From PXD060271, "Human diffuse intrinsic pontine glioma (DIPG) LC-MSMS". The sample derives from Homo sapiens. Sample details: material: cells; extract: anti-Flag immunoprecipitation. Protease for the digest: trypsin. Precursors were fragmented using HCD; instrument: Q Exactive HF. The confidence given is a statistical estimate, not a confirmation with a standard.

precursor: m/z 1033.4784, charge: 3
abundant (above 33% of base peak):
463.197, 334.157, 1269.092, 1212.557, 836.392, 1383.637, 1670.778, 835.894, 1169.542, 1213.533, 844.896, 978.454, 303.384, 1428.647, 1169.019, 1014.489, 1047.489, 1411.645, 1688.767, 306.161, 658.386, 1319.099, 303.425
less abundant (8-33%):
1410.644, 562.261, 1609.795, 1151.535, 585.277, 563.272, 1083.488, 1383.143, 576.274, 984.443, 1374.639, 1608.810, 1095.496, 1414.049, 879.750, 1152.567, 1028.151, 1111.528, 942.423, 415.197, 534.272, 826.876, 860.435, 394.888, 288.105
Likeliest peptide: no confident match
Precursor neutral mass: 3097.413 Da